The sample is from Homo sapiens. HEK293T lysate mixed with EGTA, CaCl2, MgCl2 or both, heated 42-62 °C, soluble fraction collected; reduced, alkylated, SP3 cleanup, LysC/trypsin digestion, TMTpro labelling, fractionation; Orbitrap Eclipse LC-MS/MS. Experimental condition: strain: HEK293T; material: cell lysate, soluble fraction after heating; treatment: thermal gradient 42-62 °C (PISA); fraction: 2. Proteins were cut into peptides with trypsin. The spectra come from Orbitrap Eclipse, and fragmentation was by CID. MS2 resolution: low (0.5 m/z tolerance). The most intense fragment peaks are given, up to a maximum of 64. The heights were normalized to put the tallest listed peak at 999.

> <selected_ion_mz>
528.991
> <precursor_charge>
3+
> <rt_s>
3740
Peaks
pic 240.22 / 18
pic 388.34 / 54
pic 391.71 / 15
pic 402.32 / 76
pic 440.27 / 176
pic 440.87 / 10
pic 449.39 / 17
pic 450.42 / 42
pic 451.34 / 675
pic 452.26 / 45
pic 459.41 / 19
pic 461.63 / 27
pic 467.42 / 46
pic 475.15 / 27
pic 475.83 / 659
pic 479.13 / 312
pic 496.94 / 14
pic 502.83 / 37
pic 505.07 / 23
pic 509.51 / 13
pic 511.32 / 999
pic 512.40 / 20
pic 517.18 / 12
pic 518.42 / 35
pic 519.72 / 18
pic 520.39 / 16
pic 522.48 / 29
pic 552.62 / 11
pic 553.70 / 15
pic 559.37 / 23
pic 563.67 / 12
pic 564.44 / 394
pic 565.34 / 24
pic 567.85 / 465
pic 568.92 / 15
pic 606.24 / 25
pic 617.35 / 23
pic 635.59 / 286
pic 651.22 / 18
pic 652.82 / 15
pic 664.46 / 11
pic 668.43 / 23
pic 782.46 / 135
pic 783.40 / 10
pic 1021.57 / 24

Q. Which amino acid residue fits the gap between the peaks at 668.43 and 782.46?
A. The two peaks differ by 114.03; this matches asparagine (N), residue mass 114.04.

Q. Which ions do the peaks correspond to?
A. 402.32 (y5++); 440.27 (b5++); 450.42 (y6-H2O++); 451.34 (y1+); 452.26 (y1+ M+1); 475.83 (b6++); 511.32 (b7++); 564.44 (y2+); 565.34 (y2+ M+1); 567.85 (b8++); 635.59 (y3+); 668.43 (b3+); 782.46 (b4+); 783.40 (b4+ M+1); 1021.57 (b7+)

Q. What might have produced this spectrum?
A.
1. (tmtpro)-TVYNPAALK(tmtpro) (very strong)